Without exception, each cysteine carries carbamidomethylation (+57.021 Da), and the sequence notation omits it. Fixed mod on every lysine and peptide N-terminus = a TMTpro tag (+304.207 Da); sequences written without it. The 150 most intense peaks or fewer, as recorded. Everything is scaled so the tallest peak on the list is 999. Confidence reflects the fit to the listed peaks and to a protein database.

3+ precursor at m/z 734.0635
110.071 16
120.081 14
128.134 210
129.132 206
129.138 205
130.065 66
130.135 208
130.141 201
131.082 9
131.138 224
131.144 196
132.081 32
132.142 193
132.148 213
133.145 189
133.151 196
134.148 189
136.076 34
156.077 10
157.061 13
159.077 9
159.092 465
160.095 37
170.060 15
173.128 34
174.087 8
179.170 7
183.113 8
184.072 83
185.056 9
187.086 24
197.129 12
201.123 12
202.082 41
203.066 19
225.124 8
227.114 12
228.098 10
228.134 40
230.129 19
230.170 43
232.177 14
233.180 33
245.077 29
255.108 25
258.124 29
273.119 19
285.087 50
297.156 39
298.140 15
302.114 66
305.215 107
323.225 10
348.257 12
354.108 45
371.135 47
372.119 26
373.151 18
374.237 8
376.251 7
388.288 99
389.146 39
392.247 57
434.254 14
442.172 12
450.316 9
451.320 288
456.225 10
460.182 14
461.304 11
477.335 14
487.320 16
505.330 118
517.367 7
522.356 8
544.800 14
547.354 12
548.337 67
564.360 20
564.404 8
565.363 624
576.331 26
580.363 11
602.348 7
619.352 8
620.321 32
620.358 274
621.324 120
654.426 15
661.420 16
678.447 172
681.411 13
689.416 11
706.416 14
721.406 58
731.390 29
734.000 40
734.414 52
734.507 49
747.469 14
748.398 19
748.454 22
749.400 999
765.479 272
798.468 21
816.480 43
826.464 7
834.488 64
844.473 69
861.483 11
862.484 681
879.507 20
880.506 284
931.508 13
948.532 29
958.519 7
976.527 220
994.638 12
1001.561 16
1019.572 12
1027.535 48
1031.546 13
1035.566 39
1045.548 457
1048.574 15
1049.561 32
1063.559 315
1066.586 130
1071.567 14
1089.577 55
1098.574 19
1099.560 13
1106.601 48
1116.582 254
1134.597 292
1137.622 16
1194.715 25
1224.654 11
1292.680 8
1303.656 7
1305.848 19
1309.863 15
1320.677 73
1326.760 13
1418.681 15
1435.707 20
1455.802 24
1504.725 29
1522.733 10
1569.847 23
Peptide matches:
  SIDELNSAWDSLNK (confidence 0.99)
Modified residues: only the fixed ones | Theoretical neutral mass: 2199.1669 Da | Precursor mass error: +0.8 ppm | Intensity explained: 86% | Neutral mass: 2199.169 Da | Stretches of unproven order: none
Fragment ions:
reporter ion: 128.13
reporter ion: 129.13
reporter ion: 129.14
reporter ion: 130.14
reporter ion: 130.14
int(SA-CO): 131.08
reporter ion: 131.14
reporter ion: 131.14
reporter ion: 132.14
reporter ion: 132.15
reporter ion: 133.15
reporter ion: 133.15
reporter ion: 134.15
int(SA): 159.08
imm W: 159.09
imm W 13C: 160.10
int(SL-CO): 173.13
int(NS-CO): 174.09
int(SL-H2O): 183.11
int(NS-H2O): 184.07
int(DS-H2O): 185.06
int(SL): 201.12
int(NS): 202.08
int(DS): 203.07
int(LN): 228.13
int(AW-CO): 230.13
int(DE): 245.08
int(NSA-H2O): 255.11
int(AW): 258.12
int(NSA): 273.12
int(WD): 302.11
whole tag: 305.22
int(WDS-H2O): 371.14
int(AWD): 373.15
y4-H2O^2: 374.24
int(WDS): 389.15
b1: 392.25
y1: 451.32
int(SAWD): 460.18
a2: 477.34
b2-H2O: 487.32
b2: 505.33
y2-H2O: 547.35
y2-NH3: 548.34
y2: 565.36
b3-H2O: 602.35
b3: 620.36
y3-NH3: 661.42
y3: 678.45
a4: 721.41
b4-H2O: 731.39
y4-H2O: 747.47
y4-NH3: 748.45
b4: 749.40
y4: 765.48
a5: 834.49
b5-H2O: 844.47
b5: 862.48
y5: 880.51
a6: 948.53
b6-H2O: 958.52
b6: 976.53
a7: 1035.57
b7-H2O: 1045.55
y6-H2O: 1048.57
y6-NH3: 1049.56
b7: 1063.56
y6: 1066.59
a8: 1106.60
b8-H2O: 1116.58
b8: 1134.60
y7: 1137.62
y8: 1224.65
a9: 1292.68
b9-NH3: 1303.66
b9: 1320.68
b10-NH3: 1418.68
b10: 1435.71
b11-H2O: 1504.73
b11: 1522.73

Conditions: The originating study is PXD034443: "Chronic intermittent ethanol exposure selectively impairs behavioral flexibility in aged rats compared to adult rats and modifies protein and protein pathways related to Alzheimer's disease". This sample is of Rattus norvegicus origin. Conditions of this sample: material: hippocampus; time: aged (70 weeks old at start); tmt mix: ethanol gavage and water gavage rats; fraction: 3. The digestion used trypsin. The instrument in this experiment was Q Exactive HF.